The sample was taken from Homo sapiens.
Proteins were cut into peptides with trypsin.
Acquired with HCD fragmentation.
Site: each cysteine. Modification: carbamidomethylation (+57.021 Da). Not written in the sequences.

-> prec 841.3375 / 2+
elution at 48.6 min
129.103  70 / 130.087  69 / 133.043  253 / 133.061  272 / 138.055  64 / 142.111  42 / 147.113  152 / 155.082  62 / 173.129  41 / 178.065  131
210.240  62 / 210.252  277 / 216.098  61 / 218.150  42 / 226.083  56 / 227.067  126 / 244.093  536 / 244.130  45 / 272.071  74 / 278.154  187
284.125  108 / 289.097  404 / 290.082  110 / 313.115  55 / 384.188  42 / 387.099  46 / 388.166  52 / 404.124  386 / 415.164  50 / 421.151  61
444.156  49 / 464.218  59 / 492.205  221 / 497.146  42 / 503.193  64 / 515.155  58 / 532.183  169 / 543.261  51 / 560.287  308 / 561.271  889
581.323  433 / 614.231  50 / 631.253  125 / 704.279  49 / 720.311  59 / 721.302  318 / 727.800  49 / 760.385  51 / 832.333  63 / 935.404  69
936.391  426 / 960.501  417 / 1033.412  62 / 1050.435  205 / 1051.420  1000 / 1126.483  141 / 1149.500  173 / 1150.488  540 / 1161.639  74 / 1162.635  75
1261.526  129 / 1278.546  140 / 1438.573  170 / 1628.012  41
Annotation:
y1 +K: 147.113
y2 +M: 278.154
y4 +GQ[Deamidated]: 464.218
y5 +P: 561.271
y6 +C: 721.302
y8 +SQ: 936.391
y9 +D: 1051.420
y10 +V: 1150.488
y11 +Q: 1278.546
y12 +C: 1438.573
b2 +DQ: 244.093
b3 +C: 404.124
b4 +Q: 532.183
b5 +V: 631.253
y1-H2O: 129.103
y1-NH3: 130.087
y6-NH3: 704.279
y9-H2O: 1033.412
y11-NH3: 1261.526
b2-H2O: 226.083
b2-NH3: 227.067
b3-NH3: 387.099
b4-NH3: 515.155
b5-NH3: 614.231
a2: 216.098
parent-H2O^2: 832.333
int(PG): 155.082
int(PGQ[Deamidated]): 284.125
int(QC): 289.097
int(CQV): 388.166
int(PGQ[Deamidated]M): 415.164
int(CPGQ[Deamidated]): 444.156
int(CQVD): 503.193
C(cam) immonium: 133.043
Peptide candidates:
1. DQCQVDSQCPGQ[Deamidated]MK (0.99)
Calculated mass: 1680.6542 Da
Precursor mass error: +3.7 ppm
Taxon: Homo sapiens
Observed mass: 1680.660 Da
Residues the ladder does not order: D1-Q2, S7-Q8, G11-Q12